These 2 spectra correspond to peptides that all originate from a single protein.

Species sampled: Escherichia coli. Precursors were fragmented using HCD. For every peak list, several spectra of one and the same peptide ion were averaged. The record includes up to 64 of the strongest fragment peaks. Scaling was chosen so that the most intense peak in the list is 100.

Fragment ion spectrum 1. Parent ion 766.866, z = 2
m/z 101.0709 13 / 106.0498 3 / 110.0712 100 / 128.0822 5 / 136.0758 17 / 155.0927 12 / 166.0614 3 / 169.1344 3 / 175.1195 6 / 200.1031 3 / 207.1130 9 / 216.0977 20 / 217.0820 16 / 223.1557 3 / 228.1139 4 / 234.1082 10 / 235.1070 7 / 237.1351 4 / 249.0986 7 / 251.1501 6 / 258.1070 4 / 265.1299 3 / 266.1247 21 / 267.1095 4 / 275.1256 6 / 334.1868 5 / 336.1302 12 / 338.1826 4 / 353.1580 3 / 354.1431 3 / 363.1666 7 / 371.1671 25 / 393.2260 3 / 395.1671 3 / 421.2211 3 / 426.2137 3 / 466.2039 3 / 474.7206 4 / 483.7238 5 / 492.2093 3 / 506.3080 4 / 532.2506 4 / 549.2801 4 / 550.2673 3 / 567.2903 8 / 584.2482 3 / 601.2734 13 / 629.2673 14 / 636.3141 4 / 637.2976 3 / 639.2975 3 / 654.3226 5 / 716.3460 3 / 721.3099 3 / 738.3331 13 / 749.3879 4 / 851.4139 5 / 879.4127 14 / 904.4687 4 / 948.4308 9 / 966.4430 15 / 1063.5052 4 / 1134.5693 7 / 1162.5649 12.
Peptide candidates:
#1 YAQEHHLSPVHQS - 0.99
Peaks accounted for:
- 110.0712: imm(H)
- 371.1671: y3
- 266.1247: int HQ
- 216.0977: y2-H2O
- 136.0758: imm(Y)
- 217.0820: y2-NH3
- 966.4430: b8
- 879.4127: b7
- 629.2673: b5
- 101.0709: imm(Q)
- 601.2734: a5
- 1162.5649: b10
- 234.1082: y2
- 207.1130: a2
- 948.4308: b8-H2O
- 567.2903: y5
- 235.1070: b2
- 363.1666: b3
- 1134.5693: a10
- 249.0986: int EH-H2O
- 251.1501: int HL
- 275.1256: int HH
- 851.4139: a7
- 483.7238: b8(2+)
- 334.1868: int PVH
- 654.3226: y6
- 532.2506: b9(2+)
- 904.4687: y8
- 1063.5052: b9
- 237.1351: int VH
- 549.2801: y5-H2O
- 636.3141: y6-H2O
- 338.1826: int HLS
- 258.1070: int QE
- 474.7206: b8-H2O(2+)
- 749.3879: y7-H2O
- 267.1095: int EH
- 466.2039: int AQEH
- 492.2093: b4
- 421.2211: int SPVH
- 354.1431: y3-NH3
- 223.1557: int HL-CO
- 353.1580: y3-H2O
- 550.2673: y5-NH3
- 106.0498: y1
- 395.1671: int QEH
- 200.1031: int AQ
- 637.2976: y6-NH3

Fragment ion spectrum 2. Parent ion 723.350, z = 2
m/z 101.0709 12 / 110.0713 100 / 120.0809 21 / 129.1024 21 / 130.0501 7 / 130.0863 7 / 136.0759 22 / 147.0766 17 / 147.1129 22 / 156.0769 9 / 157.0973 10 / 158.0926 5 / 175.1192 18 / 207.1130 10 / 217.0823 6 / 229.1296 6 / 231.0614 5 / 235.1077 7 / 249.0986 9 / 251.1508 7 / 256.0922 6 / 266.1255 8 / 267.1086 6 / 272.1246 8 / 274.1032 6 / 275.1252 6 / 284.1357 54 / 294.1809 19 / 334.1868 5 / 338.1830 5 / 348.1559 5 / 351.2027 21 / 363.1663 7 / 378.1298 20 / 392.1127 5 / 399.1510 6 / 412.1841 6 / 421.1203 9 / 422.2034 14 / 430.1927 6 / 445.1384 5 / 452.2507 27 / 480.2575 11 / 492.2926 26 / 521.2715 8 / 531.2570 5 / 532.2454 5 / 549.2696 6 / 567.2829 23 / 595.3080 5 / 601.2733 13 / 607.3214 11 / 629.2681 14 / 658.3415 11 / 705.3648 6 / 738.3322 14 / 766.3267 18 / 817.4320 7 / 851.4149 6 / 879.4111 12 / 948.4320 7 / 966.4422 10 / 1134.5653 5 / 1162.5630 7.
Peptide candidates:
#1 YAQEHHLSPVHQ - 0.99
Peaks accounted for:
- 110.0713: imm(H)
- 284.1357: y2
- 567.2829: y5
- 136.0759: imm(Y)
- 766.3267: b6
- 147.0766: y1
- 738.3322: a6
- 629.2681: b5
- 601.2733: a5
- 879.4111: b7
- 101.0709: imm(Q)
- 480.2575: y4
- 966.4422: b8
- 207.1130: a2
- 266.1255: y2-H2O
- 363.1663: b3
- 130.0501: y1-NH3
- 251.1508: int HL
- 948.4320: b8-H2O
- 235.1077: b2
- 817.4320: y7
- 1162.5630: b10
- 275.1252: int HH
- 267.1086: y2-NH3
- 851.4149: a7
- 1134.5653: a10
- 338.1830: int HLS
- 334.1868: int PVH

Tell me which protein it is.
Xylose isomerase (xylA, P00944).

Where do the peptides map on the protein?
YAQEHHLSPVHQ (411-422), YAQEHHLSPVHQS (411-423).

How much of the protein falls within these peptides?
13 of its 440 residues (3%).